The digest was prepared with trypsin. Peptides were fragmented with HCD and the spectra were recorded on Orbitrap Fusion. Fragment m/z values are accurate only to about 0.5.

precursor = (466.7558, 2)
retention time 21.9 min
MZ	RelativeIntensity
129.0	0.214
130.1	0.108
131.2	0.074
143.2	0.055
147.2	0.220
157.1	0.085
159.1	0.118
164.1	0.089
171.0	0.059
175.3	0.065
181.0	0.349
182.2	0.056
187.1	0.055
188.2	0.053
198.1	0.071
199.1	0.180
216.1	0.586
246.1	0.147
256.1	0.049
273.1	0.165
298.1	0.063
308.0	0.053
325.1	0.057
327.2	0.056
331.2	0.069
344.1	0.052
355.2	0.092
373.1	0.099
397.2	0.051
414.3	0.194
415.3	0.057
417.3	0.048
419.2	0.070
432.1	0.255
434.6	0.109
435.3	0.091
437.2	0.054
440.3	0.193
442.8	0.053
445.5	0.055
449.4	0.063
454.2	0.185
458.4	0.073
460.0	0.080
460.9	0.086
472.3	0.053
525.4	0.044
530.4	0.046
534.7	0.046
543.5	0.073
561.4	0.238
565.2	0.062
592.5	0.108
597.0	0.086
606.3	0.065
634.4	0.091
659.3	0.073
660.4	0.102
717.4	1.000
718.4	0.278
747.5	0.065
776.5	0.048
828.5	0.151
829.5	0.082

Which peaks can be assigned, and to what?
147.2 = y1 | 246.1 = y2 | 561.4 = y5 | 660.4 = y6 | 717.4 = y7 | 216.1 = b2 | 273.1 = b3 | 129.0 = y1-H2O | 327.2 = y3-H2O | 828.5 = y8-NH3 | 198.1 = b2-H2O | 199.1 = b2-NH3 | 256.1 = b3-NH3 | 355.2 = b4-NH3 | 659.3 = a7 | 414.3 = y4-H2O or y8-H2O++ | 718.4 = y7 M+1 | 829.5 = y8-NH3 M+1

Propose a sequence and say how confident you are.
SQGVESVVK, secure

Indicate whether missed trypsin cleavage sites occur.
There are none.

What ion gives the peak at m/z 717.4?
The ion observed at m/z 717.4 is y7. It represents the last 7 residues (GVESVVK), charge 1+.